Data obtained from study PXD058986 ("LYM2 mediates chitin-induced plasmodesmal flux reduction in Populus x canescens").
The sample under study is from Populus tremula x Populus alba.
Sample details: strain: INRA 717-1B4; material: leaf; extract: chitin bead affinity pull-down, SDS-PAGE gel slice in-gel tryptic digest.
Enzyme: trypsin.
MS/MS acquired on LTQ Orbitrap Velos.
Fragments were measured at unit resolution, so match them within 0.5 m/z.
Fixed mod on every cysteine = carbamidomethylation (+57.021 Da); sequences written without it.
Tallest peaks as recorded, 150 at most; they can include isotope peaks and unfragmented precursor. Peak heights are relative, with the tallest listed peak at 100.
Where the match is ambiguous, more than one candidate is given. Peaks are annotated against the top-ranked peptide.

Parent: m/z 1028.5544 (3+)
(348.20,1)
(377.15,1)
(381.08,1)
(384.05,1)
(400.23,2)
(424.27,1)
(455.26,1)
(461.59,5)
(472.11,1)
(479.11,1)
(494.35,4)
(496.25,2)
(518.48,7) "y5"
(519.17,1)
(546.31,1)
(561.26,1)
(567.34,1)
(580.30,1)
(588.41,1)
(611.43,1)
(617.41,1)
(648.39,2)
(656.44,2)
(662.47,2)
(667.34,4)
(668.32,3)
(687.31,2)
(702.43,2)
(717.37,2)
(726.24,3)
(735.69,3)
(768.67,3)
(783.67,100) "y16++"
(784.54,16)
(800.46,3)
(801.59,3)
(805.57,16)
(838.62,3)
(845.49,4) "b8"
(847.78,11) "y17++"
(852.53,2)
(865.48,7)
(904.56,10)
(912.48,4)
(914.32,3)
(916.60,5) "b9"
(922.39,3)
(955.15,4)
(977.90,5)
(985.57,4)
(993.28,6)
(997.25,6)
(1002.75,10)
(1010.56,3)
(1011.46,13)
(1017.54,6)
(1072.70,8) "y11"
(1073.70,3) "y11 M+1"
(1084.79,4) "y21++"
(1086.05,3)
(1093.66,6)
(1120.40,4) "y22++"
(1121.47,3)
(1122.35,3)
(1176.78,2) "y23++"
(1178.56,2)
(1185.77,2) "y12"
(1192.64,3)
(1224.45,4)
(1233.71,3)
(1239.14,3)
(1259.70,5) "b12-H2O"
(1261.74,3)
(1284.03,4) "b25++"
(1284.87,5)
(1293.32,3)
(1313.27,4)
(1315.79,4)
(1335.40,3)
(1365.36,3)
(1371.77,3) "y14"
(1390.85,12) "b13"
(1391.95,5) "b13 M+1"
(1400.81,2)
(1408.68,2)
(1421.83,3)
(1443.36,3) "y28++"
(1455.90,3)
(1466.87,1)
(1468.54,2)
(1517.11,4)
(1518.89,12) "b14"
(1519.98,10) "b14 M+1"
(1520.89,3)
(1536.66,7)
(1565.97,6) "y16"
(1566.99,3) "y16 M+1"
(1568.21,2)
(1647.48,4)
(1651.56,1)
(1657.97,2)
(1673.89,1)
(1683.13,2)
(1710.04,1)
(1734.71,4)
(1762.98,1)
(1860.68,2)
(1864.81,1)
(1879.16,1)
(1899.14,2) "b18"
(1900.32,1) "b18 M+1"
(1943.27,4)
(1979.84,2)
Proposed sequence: VVM(+15.99)ASDLLALTM(+15.99)LKPPGELGADIVVGSAQR (90%)
Modified residues: oxidation on M3 and oxidation on M12 | Molecular formula: C134H231N35O43S2 | Calculated mass: 3082.6406 Da | Precursor mass error: +0.2 ppm | Intensity explained: 43% | Bonds covered: 10 of 29 | Neutral mass: 3082.641 Da | Stretches of unproven order: M3-L7, L10-L13, G17-E18, G20-V25, G26-R30